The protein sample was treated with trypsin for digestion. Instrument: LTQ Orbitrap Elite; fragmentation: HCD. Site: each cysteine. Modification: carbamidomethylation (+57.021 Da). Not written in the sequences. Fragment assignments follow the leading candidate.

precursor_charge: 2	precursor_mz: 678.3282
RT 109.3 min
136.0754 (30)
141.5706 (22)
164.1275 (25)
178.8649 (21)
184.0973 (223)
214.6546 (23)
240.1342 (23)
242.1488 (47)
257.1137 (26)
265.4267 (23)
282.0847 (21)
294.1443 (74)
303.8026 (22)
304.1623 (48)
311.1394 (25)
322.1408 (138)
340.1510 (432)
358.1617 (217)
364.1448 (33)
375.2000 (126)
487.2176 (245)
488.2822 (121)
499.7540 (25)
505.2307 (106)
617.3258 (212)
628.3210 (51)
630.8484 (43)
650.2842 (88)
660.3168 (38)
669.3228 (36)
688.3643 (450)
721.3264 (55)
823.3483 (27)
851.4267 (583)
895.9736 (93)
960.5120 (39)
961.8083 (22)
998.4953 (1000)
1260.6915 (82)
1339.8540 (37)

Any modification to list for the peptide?
Modified: yes (succinylation on K2).

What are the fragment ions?
y8 998.4953, y7 851.4267, y6 688.3643, b2-H2O 340.1510, b3-H2O 487.2176, b2 358.1617, y5 617.3258, y3 375.2000, y4 488.2822, b3 505.2307, b4-H2O 650.2842, b5-H2O 721.3264, y2 304.1623, precursor-H2O^2 669.3228, Y immonium 136.0754, y8^2 499.7540, FY internal 311.1394

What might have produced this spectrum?
EK[+100.0160]FYAELAER
Estimated probability: 99%

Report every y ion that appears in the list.
y2, y3, y4, y5, y6, y7 and y8.